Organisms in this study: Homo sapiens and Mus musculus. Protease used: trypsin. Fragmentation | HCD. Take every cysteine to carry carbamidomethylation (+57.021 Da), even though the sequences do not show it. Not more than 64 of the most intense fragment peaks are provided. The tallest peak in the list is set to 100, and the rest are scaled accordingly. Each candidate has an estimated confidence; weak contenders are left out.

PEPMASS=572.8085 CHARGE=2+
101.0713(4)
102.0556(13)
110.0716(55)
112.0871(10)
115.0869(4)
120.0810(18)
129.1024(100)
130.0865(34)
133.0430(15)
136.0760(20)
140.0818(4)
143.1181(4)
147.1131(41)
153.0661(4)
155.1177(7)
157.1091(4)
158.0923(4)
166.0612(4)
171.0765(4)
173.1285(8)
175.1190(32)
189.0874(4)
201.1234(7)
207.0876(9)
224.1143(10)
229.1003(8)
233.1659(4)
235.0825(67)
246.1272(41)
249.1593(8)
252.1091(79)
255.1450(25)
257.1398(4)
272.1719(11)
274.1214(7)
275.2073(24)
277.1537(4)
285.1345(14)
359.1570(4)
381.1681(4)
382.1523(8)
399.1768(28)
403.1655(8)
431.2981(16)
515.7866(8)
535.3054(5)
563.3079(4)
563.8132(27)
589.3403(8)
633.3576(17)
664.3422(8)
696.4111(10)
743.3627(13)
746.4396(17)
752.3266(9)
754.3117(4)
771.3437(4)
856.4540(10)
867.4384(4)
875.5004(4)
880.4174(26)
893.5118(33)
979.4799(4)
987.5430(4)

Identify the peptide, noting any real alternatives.
NHFISDGVKK
Confidence in the match: firm, 99%

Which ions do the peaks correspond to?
[(110.0716, "immonium H"), (120.0810, "immonium F"), (129.1024, "y1-18"), (130.0865, "y1-17"), (147.1131, "y1"), (173.1285, "internal IS-28"), (201.1234, "internal IS"), (224.1143, "a2"), (235.0825, "b2-17"), (252.1091, "b2"), (257.1398, "internal HF-28"), (275.2073, "y2"), (285.1345, "internal HF"), (359.1570, "internal SDGV"), (381.1681, "b3-18"), (382.1523, "b3-17"), (399.1768, "b3"), (431.2981, "y4"), (515.7866, "y9(2+)"), (633.3576, "y6"), (746.4396, "y7"), (754.3117, "b7-17"), (771.3437, "b7"), (875.5004, "y8-18"), (893.5118, "y8")]

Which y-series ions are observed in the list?
y1, y2, y4, y6, y7, y8 and y9.